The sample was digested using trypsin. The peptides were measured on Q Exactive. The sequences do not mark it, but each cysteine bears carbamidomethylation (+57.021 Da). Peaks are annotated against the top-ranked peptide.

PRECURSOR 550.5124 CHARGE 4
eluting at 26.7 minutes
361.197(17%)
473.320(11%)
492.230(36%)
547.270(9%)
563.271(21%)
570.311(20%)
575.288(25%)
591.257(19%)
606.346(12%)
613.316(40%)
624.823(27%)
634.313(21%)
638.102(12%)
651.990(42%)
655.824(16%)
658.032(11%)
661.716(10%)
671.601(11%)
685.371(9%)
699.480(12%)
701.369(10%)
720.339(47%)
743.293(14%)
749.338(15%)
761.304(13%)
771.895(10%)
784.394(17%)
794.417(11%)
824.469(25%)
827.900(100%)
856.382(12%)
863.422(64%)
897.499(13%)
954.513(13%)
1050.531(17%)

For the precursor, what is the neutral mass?
2198.020 Da, which is the difference m/z − 1.00728 multiplied by 4.

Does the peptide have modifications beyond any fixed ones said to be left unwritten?
No, none.

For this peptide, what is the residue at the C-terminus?
Arginine, R.

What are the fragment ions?
361.197 = y(2), 492.230 = y(3), 563.271 = y(4), 634.313 = y(5), 749.338 = y(6), 655.824 = y(10)++, 720.339 = y(11)++, 784.394 = y(12)++, 827.900 = y(13)++, 863.422 = y(14)++, 651.990 = y(16)+++

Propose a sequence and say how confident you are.
NMDLASKEERYIDAAMWR 99%

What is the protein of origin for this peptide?
Wound-responsive family protein (At5g66050, Q8GWL4), residues 298 to 315 (shared; other genes: 2).

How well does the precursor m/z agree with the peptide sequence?
Compared with the calculated m/z (550.5135), the error amounts to -2.0 ppm.